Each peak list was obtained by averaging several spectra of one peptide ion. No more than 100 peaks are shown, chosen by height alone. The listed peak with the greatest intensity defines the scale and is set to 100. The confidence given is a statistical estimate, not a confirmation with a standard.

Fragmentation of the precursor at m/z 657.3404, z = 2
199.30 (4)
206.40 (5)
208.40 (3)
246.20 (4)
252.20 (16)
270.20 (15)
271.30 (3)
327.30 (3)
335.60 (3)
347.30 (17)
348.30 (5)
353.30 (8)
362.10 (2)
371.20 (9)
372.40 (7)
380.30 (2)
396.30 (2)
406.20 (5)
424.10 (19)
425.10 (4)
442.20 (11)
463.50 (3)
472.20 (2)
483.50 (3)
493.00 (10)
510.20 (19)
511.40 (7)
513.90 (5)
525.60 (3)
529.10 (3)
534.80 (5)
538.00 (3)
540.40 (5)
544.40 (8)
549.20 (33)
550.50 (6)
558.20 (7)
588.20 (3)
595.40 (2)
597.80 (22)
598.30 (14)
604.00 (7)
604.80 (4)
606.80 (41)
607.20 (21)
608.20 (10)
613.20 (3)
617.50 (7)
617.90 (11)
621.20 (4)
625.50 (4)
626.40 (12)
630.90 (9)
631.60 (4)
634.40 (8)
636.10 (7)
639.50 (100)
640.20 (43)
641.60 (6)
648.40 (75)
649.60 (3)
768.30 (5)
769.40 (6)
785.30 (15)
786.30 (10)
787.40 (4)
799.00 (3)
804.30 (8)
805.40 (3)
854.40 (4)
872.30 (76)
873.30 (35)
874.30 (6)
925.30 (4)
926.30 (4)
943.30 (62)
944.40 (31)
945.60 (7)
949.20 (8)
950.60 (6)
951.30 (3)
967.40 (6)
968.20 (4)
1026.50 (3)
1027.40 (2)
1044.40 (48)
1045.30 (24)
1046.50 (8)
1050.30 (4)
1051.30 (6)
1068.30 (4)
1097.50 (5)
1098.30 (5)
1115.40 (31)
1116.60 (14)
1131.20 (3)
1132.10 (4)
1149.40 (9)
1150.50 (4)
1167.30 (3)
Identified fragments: 246.20 y2, 252.20 b3-18, 270.20 b3, 347.30 y3, 371.20 b4, 424.10 b5-18, 425.10 b5-18 13C, 442.20 b5, 510.20 y4, 511.40 y4 13C, 529.10 b6, 597.80 y11-18^2, 606.80 y11^2, 640.20 b7-17 or y5-17, 648.40 prec-18^2, 768.30 y6-17, 785.30 y6, 804.30 b8, 805.40 b8 13C, 854.40 y7-18, 872.30 y7, 873.30 y7 13C, 925.30 y8-18, 943.30 y8, 944.40 y8 13C, 967.40 b9, 1026.50 y9-18, 1044.40 y9, 1045.30 y9 13C, 1050.30 b10-18, 1051.30 b10-17, 1068.30 b10, 1097.50 y10-18, 1115.40 y10, 1116.60 y10 13C, 1149.40 b11-18
Candidate sequences:
  TPATASQFYTVK 0.99
Modifications: none; Elemental formula: C60H92N14O19; Matched intensity: 59%; Taxon: Escherichia coli

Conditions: The sample was taken from Escherichia coli. Precursor fragmentation: CID. Fragment tolerance: 0.5 m/z.